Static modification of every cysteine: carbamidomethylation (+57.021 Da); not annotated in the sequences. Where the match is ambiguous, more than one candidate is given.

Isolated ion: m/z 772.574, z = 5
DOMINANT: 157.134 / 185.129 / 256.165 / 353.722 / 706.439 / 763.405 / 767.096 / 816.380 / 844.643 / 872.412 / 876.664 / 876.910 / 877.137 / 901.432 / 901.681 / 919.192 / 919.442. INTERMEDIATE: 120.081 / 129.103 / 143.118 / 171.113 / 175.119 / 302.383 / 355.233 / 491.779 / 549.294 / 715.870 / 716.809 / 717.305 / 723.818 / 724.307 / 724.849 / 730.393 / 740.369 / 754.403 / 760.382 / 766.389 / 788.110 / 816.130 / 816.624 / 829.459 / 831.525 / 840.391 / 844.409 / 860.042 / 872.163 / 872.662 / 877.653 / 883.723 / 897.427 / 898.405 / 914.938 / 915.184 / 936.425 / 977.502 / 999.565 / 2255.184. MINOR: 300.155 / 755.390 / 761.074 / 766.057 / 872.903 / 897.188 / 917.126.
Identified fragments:
175.119 y1 +R
706.439 y6
353.722 y6++
491.779 y8++ +FE
549.294 y9++ +D
860.042 y22+++
185.129 b2 +AL
256.165 b3 +A
355.233 b4 +V
844.409 b23+++
157.134 a2
300.155 int AVE
120.081 immonium F
Top hit: ALAVELLDKVNNPDNHAHYTEADDDDFEPHAIIR selected as M+1
Chance of being right: 85%
Could also be: none of these - 15%
Mods: none; Cleavages seen: 9 of 33; Species: Homo sapiens; Order not fixed by the main ion series: A1-L2, E5-N12, P13-D23, F27-E28, P29-I33

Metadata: Sample source (organism): Homo sapiens. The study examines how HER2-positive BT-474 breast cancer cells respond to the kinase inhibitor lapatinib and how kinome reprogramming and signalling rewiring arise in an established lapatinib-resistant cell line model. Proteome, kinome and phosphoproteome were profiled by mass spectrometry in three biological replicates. Recorded for this sample: material: cultured breast cancer cells. Enzyme used for proteolysis: trypsin. Fragmentation: HCD.